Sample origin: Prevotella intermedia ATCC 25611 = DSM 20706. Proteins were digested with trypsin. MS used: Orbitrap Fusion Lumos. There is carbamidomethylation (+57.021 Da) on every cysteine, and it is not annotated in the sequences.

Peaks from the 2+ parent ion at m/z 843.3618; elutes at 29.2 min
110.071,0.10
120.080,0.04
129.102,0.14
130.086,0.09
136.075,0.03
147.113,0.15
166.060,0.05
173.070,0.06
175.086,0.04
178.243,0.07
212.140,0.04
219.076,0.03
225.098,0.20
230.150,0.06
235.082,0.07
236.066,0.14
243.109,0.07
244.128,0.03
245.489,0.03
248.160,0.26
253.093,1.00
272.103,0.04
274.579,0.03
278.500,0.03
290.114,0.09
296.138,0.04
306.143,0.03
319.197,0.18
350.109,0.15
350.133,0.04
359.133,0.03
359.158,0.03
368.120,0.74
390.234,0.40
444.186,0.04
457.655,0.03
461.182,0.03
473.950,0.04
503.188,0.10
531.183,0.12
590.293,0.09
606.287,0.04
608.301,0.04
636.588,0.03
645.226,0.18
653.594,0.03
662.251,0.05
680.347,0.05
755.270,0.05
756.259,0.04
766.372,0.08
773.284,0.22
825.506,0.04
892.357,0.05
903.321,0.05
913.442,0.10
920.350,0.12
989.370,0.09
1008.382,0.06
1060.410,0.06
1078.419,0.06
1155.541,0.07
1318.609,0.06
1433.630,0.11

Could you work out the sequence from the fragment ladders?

Precursor: m/z 843.3618; charge: 2+; neutral mass: 1684.709 Da.

y series, read from the C-terminus, starting from water plus a proton (19.018):
y1 147.113: +128.095 = K
y2 248.160: +101.047 = T
y3 319.197: +71.037 = A
y4 390.234: +71.037 = A
y? 608.301: +218.067 = maybe A + M(+15.99), or M + S; order not shown
y? 766.372: +158.071 = maybe A + S, or G + T; order not shown
y? 913.442: +147.070 = F
y? 1155.541: +242.099 = maybe N + Q; order not shown
y? 1318.609: +163.068 = Y
y? 1433.630: +115.021 = D
Going from the last y ion to the whole peptide (MH+): 252.09 = maybe D + H; order not shown

In the b series, reading runs from the N-terminus and begins at a proton (1.007):
b2 253.093: +252.086 = maybe D + H; order not shown
b3 368.120: +115.027 = D
b4 531.183: +163.063 = Y
b5 645.226: +114.043 = N
b6 773.284: +128.058 = Q
b7 920.350: +147.066 = F
b9 1078.419: +158.069 = maybe A + S, or G + T; order not shown

So far the sequence reads [252.086 Da]DYNQF[158.069 Da][218.067 Da]AATK, with masses in place of the unread parts.

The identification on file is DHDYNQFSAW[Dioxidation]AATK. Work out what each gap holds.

252.086 Da is DH, whose residues add up to 252.086.
158.069 Da is SA, whose residues add up to 158.069.
218.067 Da is W[Dioxidation], whose residues add up to 218.069.
Total: 1684.712 Da calculated, 1684.709 Da from the precursor.

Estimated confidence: fairly high, 90%
Explained peaks: immonium H = 110.071, immonium F = 120.080, y1-H2O = 129.102, y1-NH3 = 130.086, immonium Y = 136.075, y1 = 147.113, a2 = 225.098, y2-H2O = 230.150, b2-H2O = 235.082, internal NQ = 243.109, internal AAT = 244.128, y2 = 248.160, b2 = 253.093, internal AW[Dioxidation] = 290.114, internal FSA = 306.143, y3 = 319.197, b3-H2O = 350.109, b3 = 368.120, y4 = 390.234, a4 = 503.188, b4 = 531.183, y5-H2O = 590.293, y5 = 608.301, b5 = 645.226, b6-H2O = 755.270, b6-NH3 = 756.259, y7 = 766.372, b6 = 773.284, a7 = 892.357, b7-NH3 = 903.321, y8 = 913.442, b7 = 920.350, b8-H2O = 989.370, b9-H2O = 1060.410, b9 = 1078.419, y10 = 1155.541, y11 = 1318.609, y12 = 1433.630